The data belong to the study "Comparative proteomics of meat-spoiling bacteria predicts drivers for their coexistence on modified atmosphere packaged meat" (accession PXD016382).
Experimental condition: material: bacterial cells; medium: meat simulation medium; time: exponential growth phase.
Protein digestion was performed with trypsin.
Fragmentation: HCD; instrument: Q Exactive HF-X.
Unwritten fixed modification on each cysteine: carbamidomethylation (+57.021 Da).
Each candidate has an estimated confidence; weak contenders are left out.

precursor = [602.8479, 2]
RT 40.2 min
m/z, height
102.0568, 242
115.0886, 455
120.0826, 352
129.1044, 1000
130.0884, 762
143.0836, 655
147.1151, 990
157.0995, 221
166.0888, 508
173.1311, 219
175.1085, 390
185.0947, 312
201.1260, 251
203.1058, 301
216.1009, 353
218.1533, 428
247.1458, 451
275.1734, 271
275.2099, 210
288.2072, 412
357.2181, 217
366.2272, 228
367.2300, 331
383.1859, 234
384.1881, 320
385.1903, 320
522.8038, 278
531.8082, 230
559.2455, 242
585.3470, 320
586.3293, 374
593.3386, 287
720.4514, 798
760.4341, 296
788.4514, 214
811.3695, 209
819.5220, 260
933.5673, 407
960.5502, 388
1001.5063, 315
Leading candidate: AAENVANFLKK
Confidence: near certain, 99%
PTMs: none
Monoisotopic mass: 1203.6612 Da
Precursor mass error: +16.7 ppm
Cleavages seen: 6 of 10
Species: Brochothrix thermosphacta
Observed mass: 1203.681 Da
Fragment matches:
129.1044	y1-H2O
147.1151	y1
720.4514	y6
130.0884	y1-NH3
143.0836	b2
115.0886	a2
933.5673	y8
120.0826	immonium F
522.8038	y9-H2O^2
819.5220	y7
102.0568	immonium E
531.8082	y9^2
275.2099	y2